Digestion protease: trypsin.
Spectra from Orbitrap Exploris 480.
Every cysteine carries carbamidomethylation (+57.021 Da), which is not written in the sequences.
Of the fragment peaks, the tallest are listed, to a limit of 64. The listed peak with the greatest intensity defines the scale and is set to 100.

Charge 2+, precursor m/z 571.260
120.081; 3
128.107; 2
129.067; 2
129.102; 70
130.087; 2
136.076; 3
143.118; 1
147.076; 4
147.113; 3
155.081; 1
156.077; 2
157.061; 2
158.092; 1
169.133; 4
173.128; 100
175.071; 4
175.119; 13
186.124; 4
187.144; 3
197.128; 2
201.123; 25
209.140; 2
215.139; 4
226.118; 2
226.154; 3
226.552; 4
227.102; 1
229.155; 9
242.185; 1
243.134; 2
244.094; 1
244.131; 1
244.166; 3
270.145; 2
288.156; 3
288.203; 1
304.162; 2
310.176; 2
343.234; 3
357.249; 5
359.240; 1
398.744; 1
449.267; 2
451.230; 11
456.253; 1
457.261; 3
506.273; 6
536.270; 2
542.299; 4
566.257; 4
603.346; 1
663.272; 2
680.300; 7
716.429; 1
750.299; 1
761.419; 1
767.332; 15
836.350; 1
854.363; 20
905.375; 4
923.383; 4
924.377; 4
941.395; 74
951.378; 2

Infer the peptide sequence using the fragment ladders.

Precursor m/z 571.260 at 2+ works out to 1140.505 Da neutral mass.

Reading from the C-terminal end, the y series starts at water plus a proton (19.018):
y1 175.119: +156.101 = R
y2 304.162: +129.043 = E
y3 451.230: +147.068 = F
y4 566.257: +115.027 = D
y5 680.300: +114.043 = N
y6 767.332: +87.032 = S
y7 854.363: +87.031 = S
y8 941.395: +87.032 = S
What is left from the last y ion to MH+: 200.12 = a gap, perhaps L/I + S, or T + V

Starting from a proton (1.007), the b series reads from the N-terminus:
b2 201.123: +200.116 = a gap, perhaps L/I + S, or T + V
b3 288.156: +87.033 = S

So far the sequence reads [200.116 Da]SSSNDFER, with masses in place of the unread parts.

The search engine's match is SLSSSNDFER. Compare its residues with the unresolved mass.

SL accounts for the 200.116 gap (calc. 200.116).
Calculated mass 1140.505 Da; observed 1140.505 Da.

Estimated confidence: 99%
Ions assigned: 120.08 Imm-F, 147.08 internal SS-CO, 157.06 internal SS-H2O, 158.09 y1-NH3, 173.13 a2, 175.07 internal SS, 175.12 y1, 201.12 b2, 270.15 b3-H2O, 288.16 b3, 304.16 y2, 451.23 y3, 566.26 y4, 663.27 y5-NH3, 680.30 y5, 750.30 y6-NH3, 767.33 y6, 836.35 y7-H2O, 854.36 y7, 923.38 y8-H2O, 924.38 y8-NH3, 941.40 y8